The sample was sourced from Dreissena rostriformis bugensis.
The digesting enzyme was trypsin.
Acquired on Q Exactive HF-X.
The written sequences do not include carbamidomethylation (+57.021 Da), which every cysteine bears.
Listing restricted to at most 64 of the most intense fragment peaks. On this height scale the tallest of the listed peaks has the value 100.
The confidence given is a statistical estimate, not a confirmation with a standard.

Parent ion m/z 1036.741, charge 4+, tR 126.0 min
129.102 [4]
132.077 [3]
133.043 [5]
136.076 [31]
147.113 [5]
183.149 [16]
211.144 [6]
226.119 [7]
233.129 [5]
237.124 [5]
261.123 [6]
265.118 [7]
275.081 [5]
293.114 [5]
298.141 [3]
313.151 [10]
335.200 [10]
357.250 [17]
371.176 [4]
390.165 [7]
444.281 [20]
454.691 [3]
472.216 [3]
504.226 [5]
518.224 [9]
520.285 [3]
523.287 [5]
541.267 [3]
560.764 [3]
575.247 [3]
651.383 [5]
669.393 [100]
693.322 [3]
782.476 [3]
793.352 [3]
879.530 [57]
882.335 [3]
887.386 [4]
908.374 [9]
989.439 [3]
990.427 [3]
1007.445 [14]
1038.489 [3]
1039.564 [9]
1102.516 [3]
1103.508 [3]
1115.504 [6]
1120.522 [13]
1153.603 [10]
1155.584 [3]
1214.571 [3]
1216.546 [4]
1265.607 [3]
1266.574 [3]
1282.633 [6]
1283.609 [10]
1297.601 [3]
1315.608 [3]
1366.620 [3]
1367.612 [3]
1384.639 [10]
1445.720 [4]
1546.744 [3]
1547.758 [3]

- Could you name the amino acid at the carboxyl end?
  Lysine (K)

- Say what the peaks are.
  {"147.113": "y1+", "357.250": "y3+", "444.281": "y4+", "669.393": "y6+", "335.200": "y6++", "782.476": "y7+", "879.530": "y8+", "1039.564": "y9+", "520.285": "y9++", "1153.603": "y10+", "1282.633": "y11+", "1445.720": "y12+", "1546.744": "y13+", "472.216": "b4+", "265.118": "b5++", "793.352": "b7+", "908.374": "b8+", "454.691": "b8++", "1007.445": "b9+", "504.226": "b9++", "1120.522": "b10+", "560.764": "b10++", "1384.639": "b12+", "129.102": "y1-H2O+", "651.383": "y6-H2O+", "1265.607": "y11-NH3+", "989.439": "b9-H2O+", "990.427": "b9-NH3+", "1102.516": "b10-H2O+", "1103.508": "b10-NH3+", "1266.574": "b11-NH3+", "1366.620": "b12-H2O+", "1367.612": "b12-NH3+", "183.149": "PI-CO internal", "211.144": "PI internal", "226.119": "PQ internal", "233.129": "PY-CO internal", "261.123": "PY internal", "275.081": "NC internal", "293.114": "YE internal", "313.151": "PNT internal", "371.176": "CPI internal", "390.165": "PYE internal", "518.224": "PYEQ internal", "523.287": "PIPQS internal", "575.247": "PYEQG internal", "133.043": "imm C(cam)", "136.076": "imm Y", "1547.758": "y13+ M+1"}

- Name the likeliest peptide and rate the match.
  NNKDGTYDVLYTPYEQGPNTIDVTYENCPIPQSPIK (99%)

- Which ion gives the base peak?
  Ion y6+ is the peak at m/z 669.393: the last 6 residues (PQSPIK), charge 1+.